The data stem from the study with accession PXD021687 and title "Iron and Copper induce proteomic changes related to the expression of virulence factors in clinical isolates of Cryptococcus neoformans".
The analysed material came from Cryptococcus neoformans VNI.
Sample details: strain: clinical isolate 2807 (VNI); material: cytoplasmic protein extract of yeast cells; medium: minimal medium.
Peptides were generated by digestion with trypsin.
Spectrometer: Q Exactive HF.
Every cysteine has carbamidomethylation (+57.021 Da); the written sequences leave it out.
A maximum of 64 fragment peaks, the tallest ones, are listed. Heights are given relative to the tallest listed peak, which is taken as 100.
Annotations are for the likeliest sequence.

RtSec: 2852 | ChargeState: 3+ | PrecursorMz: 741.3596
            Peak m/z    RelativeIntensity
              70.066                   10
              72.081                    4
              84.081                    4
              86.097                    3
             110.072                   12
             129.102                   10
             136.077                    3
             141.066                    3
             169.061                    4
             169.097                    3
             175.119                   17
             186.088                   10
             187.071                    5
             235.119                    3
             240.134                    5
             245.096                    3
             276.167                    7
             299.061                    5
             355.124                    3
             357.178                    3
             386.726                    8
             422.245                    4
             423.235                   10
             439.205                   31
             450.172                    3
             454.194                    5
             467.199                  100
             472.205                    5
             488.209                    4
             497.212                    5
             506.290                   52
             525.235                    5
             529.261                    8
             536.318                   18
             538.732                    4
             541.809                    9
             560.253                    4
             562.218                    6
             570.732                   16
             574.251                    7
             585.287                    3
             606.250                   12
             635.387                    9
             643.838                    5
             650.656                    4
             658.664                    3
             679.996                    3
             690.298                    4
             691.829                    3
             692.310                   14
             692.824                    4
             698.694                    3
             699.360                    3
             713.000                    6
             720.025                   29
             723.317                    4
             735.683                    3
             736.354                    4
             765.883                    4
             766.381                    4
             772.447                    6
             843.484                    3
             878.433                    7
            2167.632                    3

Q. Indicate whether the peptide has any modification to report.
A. Yes. To report: oxidation on M10 and oxidation on M12.

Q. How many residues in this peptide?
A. Residues: 22.

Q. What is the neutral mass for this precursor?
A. 2221.057 Da; that is (m/z − 1.00728) times 3.

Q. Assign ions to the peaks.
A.
70.07: imm. P
72.08: imm. V
86.10: imm. L/I
110.07: imm. H
169.06: b2-NH3
169.10: internal AP
175.12: y1
186.09: b2
235.12: internal HP
240.13: internal APA
245.10: internal PM[+15.9949]
276.17: y2
386.73: y6++
422.25: y7++
423.24: y3
439.21: a5
450.17: b5-NH3
467.20: b5
488.21: b11-H2O++
497.21: b11++
506.29: y9++
536.32: y4
541.81: y10++
562.22: b12-NH3++
570.73: b12++
606.25: b13++
635.39: y5
643.84: y12++
650.66: y19+++
690.30: b15++
692.31: b8
720.03: precursor-CH4SO+++
735.68: precursor-NH3+++
765.88: y14++
766.38: y14++ M+1
772.45: y6
843.48: y7
878.43: y17++

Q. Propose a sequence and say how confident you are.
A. ANSGHPGAPM[+15.9949]GM[+15.9949]APAAHVLFTR
Probability: 0.99